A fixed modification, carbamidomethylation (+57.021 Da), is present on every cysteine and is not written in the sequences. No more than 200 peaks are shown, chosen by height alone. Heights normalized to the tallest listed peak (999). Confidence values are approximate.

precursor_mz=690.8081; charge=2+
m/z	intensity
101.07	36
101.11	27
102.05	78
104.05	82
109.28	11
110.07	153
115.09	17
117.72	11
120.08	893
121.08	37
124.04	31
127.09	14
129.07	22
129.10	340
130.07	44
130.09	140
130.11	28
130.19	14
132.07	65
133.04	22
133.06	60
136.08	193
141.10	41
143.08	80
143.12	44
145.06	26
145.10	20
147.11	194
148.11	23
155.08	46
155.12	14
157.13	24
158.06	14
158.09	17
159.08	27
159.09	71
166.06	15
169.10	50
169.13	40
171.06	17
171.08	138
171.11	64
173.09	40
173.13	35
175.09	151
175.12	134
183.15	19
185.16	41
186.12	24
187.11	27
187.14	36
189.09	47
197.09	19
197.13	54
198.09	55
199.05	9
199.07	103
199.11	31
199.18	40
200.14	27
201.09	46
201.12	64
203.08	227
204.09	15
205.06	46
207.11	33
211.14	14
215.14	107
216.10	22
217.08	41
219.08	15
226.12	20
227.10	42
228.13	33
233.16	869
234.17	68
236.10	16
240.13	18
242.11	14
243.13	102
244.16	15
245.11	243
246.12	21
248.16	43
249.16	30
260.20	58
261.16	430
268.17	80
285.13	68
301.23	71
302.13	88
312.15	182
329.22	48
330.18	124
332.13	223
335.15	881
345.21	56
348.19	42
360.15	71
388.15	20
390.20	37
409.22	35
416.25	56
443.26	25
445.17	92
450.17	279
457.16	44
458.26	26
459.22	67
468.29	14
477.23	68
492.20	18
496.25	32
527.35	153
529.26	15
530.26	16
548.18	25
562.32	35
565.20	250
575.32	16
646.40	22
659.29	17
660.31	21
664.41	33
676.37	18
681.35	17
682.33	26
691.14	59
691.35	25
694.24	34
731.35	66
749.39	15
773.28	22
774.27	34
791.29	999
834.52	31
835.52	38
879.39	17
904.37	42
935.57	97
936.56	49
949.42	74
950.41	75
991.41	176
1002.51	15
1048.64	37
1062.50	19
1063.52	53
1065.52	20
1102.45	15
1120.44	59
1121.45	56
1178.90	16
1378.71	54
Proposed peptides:
- FLESLPEN(deam)DCR - secure
Theoretical neutral mass: 1379.6027 Da
Error: -0.8 ppm
Bonds covered: 9 of 10
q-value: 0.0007
Source protein: Cofilin (DASC09_048600, A0AAV5QTG9)
Protein positions: 53-63
Observed mass: 1379.602 Da
Stretches of unproven order: F1-L2
Peak identities: y6 at 791.29 | Imm-F at 120.08 | y2 at 335.15 | a2 at 233.16 | b2 at 261.16 | y3 at 450.17 | y4 at 565.20 | y8 at 991.41 | y1 at 175.12 | int LE-CO at 215.14 | int ES-H2O at 199.07 | int LE at 243.13 | Imm-E at 102.05 | b4 at 477.23 | a2 iso1 at 234.17 | b4-H2O at 459.22 | int SL at 201.12 | int ES-CO at 189.09 | int PEN(deam)D at 457.16 | y7 at 904.37 | int PE at 227.10 | int ES at 217.08 | Imm-F iso1 at 121.08 | b3 at 390.20 | int SL-CO at 173.13 | y5 at 694.24 | y6-NH3 at 774.27 | int PE-CO at 199.11 | y4-NH3 at 548.18 | Imm-C(cam) at 133.04 | y6-H2O at 773.28 | int LP-CO at 183.15 | y1-NH3 at 158.09 | y9-H2O at 1102.45 | int LP at 211.14

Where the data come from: Taxon: Saccharomycopsis capsularis. Conditions of this sample: strain: NRRL Y-17639; genotype: tRNA-Leu(CAG) deletion; material: cells; medium: YPD agar; time: 3 days vegetative growth. Proteins were proteolysed with trypsin. MS used: Q Exactive. The software merged each recognised isotope cluster into one peak at charge 1.